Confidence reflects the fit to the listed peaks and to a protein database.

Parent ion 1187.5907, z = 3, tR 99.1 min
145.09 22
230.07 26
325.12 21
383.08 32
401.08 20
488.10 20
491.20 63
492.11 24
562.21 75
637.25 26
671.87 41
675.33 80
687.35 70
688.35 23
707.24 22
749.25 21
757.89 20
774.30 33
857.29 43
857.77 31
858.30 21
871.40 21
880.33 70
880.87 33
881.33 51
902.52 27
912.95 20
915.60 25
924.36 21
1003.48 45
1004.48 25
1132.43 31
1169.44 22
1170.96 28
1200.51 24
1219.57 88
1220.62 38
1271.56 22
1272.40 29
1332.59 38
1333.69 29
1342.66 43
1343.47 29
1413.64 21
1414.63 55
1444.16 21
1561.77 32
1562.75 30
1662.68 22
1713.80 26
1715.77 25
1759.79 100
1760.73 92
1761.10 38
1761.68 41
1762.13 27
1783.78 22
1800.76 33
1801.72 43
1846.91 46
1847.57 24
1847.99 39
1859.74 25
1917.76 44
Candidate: ATEVSKAPEASEAAATQASPTTQLSETQVLATENK with an M+1 precursor
Probability correct: 90%
PTMs: none
Theoretical neutral mass: 3558.7537 Da
Explained intensity: 69%
Backbone bonds with an ion: 21 of 34
From protein: Melanoma-associated antigen D1 (Maged2, Q9ER67)
Order taken from the database: A1-V4, K6-A7, P8-E12, Q17-A18, T22-Q23, T32-K35
Annotation:
m/z 1759.79: y16
m/z 1760.73: y16 isotope
m/z 1219.57: y11
m/z 675.33: y6
m/z 562.21: y5
m/z 687.35: b7
m/z 880.33: y16++
m/z 491.20: y4
m/z 1846.91: y17
m/z 1003.48: y9
m/z 1342.66: b14
m/z 1801.72: b19 isotope
m/z 857.29: b18++
m/z 671.87: b14++
m/z 1220.62: y11 isotope
m/z 1332.59: y12
m/z 1800.76: b19
m/z 774.30: y7
m/z 1561.77: y14
m/z 1132.43: y10
m/z 1562.75: y14 isotope
m/z 1333.69: y12 isotope
m/z 1343.47: b14 isotope
m/z 1170.96: b24++
m/z 902.52: y8
m/z 1713.80: b18
m/z 1004.48: y9 isotope
m/z 1200.51: b12
m/z 492.11: y4 isotope
m/z 688.35: b7 isotope
m/z 1783.78: b19-NH3
m/z 1271.56: b13
m/z 707.24: b15++
m/z 1662.68: y15
m/z 145.09: a2
m/z 1413.64: b15
m/z 924.36: y17++
m/z 757.89: b16++
m/z 488.10: b5
m/z 401.08: b4

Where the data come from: Sample species: Mus musculus. Digestion: trypsin. Instrument used: Orbitrap Fusion Lumos. Fragmentation used: HCD. Expect fragment mass errors of up to 0.5 m/z.